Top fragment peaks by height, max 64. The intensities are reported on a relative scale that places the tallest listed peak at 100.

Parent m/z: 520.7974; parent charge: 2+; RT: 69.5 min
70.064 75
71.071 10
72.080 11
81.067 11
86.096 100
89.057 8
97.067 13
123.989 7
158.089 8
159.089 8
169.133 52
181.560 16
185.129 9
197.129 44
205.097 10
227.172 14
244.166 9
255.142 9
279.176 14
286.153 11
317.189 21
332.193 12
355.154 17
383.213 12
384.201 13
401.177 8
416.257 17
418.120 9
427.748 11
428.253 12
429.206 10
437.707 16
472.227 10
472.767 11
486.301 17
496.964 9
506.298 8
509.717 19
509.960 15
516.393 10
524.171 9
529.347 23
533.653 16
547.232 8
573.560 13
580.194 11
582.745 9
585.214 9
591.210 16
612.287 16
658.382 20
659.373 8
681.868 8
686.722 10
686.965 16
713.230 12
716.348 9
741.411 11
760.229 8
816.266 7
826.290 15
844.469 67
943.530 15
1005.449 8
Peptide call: PVWELVAAR [confident, 99%]
Modifications: none
Error: -1.2 ppm
Share of listed intensity explained: 46%
Bond coverage: 6 of 8
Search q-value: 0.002
From protein: dolichyl-phosphooligosaccharide-protein glycotransferase (stt3, I3R4Y8)
Residues: 204-212
Organism: Haloferax mediterranei
Precursor neutral mass: 1039.580 Da
Order not fixed by the main ion series: A7-R9
Explained peaks: {"70.064": "Imm-P", "72.080": "Imm-V", "86.096": "Imm-L/I", "158.089": "y1-17", "169.133": "a2", "197.129": "b2", "286.153": "VW internal", "317.189": "y3", "383.213": "b3", "416.257": "y4", "529.347": "y5", "658.382": "y6", "844.469": "y7", "943.530": "y8"}

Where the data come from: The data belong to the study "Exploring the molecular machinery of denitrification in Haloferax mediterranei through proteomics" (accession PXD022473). The biological material was derived from Haloferax mediterranei ATCC 33500. Experimental condition: strain: R-4 (ATCC 33500); material: membrane fraction (detergent micelles); genotype: wild type; treatment: anaerobic with 50 mM nitrate (denitrifying); time: 6 days anaerobic incubation; medium: 20% salt water with 0.5% yeast extract; extract: Triton X-100 solubilised membrane proteins; method: reversed-phase peptide LC, positive ESI QTOF, Auto MS/MS. The peptides result from digestion with trypsin. Fragmentation | CID.